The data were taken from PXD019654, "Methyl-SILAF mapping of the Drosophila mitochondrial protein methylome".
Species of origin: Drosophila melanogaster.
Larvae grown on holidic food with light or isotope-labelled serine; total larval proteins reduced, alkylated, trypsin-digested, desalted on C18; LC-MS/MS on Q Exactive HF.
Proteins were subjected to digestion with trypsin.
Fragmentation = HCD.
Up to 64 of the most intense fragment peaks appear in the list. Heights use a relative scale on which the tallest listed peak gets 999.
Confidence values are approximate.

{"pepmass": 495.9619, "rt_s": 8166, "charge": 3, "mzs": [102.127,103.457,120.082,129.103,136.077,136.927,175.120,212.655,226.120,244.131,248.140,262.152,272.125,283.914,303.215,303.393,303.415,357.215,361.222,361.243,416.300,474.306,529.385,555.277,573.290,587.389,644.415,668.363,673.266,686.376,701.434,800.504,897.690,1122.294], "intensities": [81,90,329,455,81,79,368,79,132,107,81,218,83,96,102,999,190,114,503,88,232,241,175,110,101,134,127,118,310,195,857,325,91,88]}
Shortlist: {"[Formyl]-SKLESLVGDLIKR": 0.90}
Elemental formula: C65H116N18O21
Monoisotopic mass: 1484.8562 Da
Matched intensity: 43%
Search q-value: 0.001
Species: Drosophila melanogaster
Observed mass: 1484.864 Da
Residues whose order the peaks leave open: S1-K2, E4-S5
Fragment matches: {"y1 +R": 175.120, "y2 +K": 303.215, "y3 +I": 416.300, "y4 +L": 529.385, "y5 +D": 644.415, "y6 +G": 701.434, "y7 +V": 800.504, "b2 +[Formyl]-SK": 244.131, "b3 +L": 357.215, "b5 +ES": 573.290, "b6 +L": 686.376, "b2-H2O": 226.120, "b5-H2O": 555.277, "b6-H2O": 668.363, "int(VGD)": 272.125}